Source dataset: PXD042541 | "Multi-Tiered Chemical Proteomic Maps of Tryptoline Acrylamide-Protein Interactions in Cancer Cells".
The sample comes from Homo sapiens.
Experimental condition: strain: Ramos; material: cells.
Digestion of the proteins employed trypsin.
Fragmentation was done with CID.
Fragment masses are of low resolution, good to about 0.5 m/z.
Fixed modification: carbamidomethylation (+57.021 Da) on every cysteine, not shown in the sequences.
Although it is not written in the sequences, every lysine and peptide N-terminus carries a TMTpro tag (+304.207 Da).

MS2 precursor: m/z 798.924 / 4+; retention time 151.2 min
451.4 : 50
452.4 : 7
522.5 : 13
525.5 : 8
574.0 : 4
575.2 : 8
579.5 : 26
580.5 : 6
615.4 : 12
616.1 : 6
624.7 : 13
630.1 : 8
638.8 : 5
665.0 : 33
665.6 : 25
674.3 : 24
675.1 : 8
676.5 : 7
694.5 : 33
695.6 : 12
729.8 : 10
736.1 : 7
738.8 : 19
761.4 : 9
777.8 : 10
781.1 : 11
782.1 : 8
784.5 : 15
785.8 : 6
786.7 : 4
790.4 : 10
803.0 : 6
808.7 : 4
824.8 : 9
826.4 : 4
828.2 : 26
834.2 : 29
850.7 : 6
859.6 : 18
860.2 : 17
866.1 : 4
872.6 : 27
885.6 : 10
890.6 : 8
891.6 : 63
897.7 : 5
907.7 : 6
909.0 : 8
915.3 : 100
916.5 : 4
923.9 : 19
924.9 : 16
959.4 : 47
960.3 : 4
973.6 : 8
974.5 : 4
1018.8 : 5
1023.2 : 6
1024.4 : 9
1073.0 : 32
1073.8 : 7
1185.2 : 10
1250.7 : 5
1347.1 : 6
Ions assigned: 451.4 y1+ | 452.4 y1+ 13C | 522.5 y2+ | 525.5 y7++ | 575.2 y8++ | 579.5 y3+ | 580.5 y3+ 13C | 624.7 b8++ | 694.5 y4+ | 695.6 y4+ 13C | 738.8 y11++ | 777.8 b4+ | 803.0 b11++ | 859.6 y13++ or b12++ | 872.6 b5-H2O+ | 890.6 b5+ | 923.9 b13++ or y14++ | 959.4 b14++ | 973.6 y15++ | 1018.8 b6+ | 1023.2 b15++ | 1024.4 y16++ | 1073.0 b16++ | 1347.1 b9+
Leading candidate: ELETLQQTVEELQAQVHSMDGAK (99%)
Molecular formula: C124[13C]14H228N32[15N]4O47S
Monoisotopic mass: 3191.6629 Da
Intensity explained: 42%
Cleavages seen: 15 of 22
Protein: GRIP1-associated protein 1 (GRIPAP1, Q4V328)
Location: 500-522
Precursor neutral mass: 3191.667 Da